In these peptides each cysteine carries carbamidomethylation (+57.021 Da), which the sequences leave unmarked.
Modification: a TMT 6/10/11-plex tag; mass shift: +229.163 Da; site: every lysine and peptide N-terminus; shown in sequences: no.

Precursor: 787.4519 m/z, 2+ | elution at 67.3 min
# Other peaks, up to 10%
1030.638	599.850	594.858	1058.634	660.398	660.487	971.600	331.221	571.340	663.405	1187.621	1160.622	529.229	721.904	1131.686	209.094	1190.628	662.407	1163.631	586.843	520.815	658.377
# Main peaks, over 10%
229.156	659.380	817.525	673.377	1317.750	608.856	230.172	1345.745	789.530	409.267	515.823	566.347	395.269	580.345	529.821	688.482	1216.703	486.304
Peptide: TKEPGSTGEPL, confident
Mods: only the fixed ones | Molecular formula: C63[13C]8H118N14[15N]2O23 | Calculated monoisotopic mass: 1572.8765 Da | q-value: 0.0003 | Precursor neutral mass: 1572.889 Da | Specificity: one end was not made by the enzyme
Peaks accounted for: 229.156 = y2 | 230.172 = tag ion | 331.221 = b1 | 486.304 = b5++ | 520.815 = b6-H2O++ | 529.229 = internal-PGSTGE | 529.821 = b6++ | 571.340 = b7-H2O++ | 580.345 = b7++ | 599.850 = b8-H2O++ | 608.856 = b8++ | 660.487 = a2 | 673.377 = b9++ | 688.482 = b2 | 721.904 = b10++ | 789.530 = a3 | 817.525 = b3 | 971.600 = b5 | 1030.638 = a6 | 1058.634 = b6 | 1216.703 = b8 | 1317.750 = a9 | 1345.745 = b9

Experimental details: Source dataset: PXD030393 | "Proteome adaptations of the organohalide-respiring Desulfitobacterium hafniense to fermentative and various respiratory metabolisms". The sample under study is from Desulfitobacterium hafniense DCB-2. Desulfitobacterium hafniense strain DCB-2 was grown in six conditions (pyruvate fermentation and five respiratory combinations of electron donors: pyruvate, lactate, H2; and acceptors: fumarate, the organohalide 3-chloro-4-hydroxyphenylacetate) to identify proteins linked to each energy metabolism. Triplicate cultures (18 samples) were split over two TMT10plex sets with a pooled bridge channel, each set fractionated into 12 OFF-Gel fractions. Sample conditions: strain: DCB-2; material: cells; extract: OFF-Gel peptide fraction; fraction: 02. The protease here was trypsin. These are HCD spectra acquired on Orbitrap Fusion Lumos.